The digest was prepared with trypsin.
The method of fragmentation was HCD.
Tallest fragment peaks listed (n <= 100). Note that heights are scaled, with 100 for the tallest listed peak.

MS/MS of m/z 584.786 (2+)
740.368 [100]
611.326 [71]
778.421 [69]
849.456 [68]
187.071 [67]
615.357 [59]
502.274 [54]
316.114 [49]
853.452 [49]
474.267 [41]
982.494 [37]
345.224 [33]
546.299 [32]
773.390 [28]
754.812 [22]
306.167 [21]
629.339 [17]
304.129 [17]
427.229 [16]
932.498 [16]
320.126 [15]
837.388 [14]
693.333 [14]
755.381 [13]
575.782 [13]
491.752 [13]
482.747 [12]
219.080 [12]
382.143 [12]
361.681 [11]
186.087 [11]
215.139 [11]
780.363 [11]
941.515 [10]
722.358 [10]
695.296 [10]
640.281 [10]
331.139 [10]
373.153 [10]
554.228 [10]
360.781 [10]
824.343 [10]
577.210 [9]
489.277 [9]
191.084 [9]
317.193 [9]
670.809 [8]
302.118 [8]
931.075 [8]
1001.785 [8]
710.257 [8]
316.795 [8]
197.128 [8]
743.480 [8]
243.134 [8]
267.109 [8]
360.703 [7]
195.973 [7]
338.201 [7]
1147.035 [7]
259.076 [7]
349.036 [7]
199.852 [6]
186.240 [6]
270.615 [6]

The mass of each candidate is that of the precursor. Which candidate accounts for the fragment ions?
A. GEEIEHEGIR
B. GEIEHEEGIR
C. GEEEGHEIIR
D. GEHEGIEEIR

Option A. Matches (b and y ions) = 13 for A, 8 for B, 7 for C and 4 for D.

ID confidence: 90%
Labelled peaks: 345.224 -> y3, 474.267 -> y4, 611.326 -> y5, 306.167 -> y5++, 740.368 -> y6, 853.452 -> y7, 427.229 -> y7++, 982.494 -> y8, 491.752 -> y8++, 187.071 -> b2, 316.114 -> b3, 695.296 -> b6, 824.343 -> b7, 722.358 -> y6-H2O, 361.681 -> y6-H2O++, 482.747 -> y8-H2O++, 575.782 -> prec-H2O++, 215.139 -> internal EI-CO, 243.134 -> internal EI, 267.109 -> internal EH